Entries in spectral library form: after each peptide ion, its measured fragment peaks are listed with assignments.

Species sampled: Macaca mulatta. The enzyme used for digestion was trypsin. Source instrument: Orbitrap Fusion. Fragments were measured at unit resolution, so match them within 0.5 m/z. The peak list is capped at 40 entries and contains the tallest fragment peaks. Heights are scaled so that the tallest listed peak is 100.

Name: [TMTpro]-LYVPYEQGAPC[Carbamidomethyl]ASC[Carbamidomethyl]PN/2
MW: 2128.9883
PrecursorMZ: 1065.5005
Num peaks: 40
418.31 6 b1
451.29 4
581.36 14 b2
617.35 10
680.40 63 b3
681.40 17 b3 isotope
718.53 10
719.44 4
788.25 4 y7-17
805.33 94 y7
806.25 36 y7 isotope
806.83 7
807.30 9
811.00 5
933.27 10 y9
934.28 4 y9 isotope
940.49 10 b5
1057.09 5
1197.61 10 b7
1198.57 9 b7 isotope
1228.56 4
1254.60 5 b8
1325.70 100 b9
1326.68 79 b9 isotope
1327.71 16
1348.61 6
1412.73 5
1450.55 39 y13
1451.55 47
1452.61 13
1550.60 9
1613.75 5
1653.88 9 b12
1654.74 5 b12 isotope
1740.81 10 b13
1741.80 8 b13 isotope
1900.93 19 b14
1901.90 24 b14 isotope
1902.89 4
1969.88 8 a15
Confidence: 0.99